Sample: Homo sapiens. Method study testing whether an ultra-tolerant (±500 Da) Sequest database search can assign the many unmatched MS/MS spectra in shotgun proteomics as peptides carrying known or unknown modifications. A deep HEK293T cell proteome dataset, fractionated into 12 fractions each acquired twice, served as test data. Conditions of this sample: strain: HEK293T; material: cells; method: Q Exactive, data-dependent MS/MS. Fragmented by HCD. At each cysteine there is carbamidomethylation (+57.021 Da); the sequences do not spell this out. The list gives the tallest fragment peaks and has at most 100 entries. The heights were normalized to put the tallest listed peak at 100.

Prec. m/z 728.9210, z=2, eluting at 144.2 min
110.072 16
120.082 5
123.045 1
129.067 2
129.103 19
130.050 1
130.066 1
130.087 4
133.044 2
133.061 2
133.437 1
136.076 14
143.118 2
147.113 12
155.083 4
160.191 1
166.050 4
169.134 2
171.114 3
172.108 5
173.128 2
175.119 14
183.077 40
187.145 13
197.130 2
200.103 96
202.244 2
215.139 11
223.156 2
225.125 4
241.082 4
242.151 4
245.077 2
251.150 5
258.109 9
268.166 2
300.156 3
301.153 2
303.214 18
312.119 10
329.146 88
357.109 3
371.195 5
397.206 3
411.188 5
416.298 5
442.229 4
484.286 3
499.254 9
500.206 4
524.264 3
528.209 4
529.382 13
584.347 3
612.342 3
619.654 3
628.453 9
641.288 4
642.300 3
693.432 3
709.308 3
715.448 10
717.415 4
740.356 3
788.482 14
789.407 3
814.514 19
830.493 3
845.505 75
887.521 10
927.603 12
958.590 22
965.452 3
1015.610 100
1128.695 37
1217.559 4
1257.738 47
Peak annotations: 147.113 y1 +K; 303.214 y2 +R; 416.298 y3 +I; 529.382 y4 +L; 628.453 y5 +V; 788.482 y6 +C; 845.505 y7 +G; 958.590 y8 +L; 1015.610 y9 +G; 1128.695 y10 +L; 1257.738 y11 +E; 200.103 b2 +AQ; 329.146 b3 +E; 442.229 b4 +L; 499.254 b5 +G; 612.342 b6 +L; 129.103 y1-18; 130.087 y1-17; 183.077 b2-17; 312.119 b3-17; 172.108 a2; 301.153 a3; 143.118 int. LG-28; 171.114 int. LG; 258.109 int. QE; 300.156 int. ELG; 371.195 int. QEL; 133.044 imm. C(cam)
Interpretation: AQELGLGCVLIRK
Assignment confidence: 99%
Modifications: only the fixed ones
Molecular formula: C63H113N19O18S
Precursor error: +2.9 ppm
Matched intensity: 73%
Cleavages seen: 11 of 12
Source protein: Adenine phosphoribosyltransferase (APRT, P07741)
Residues: 76-88
Observed mass: 1455.827 Da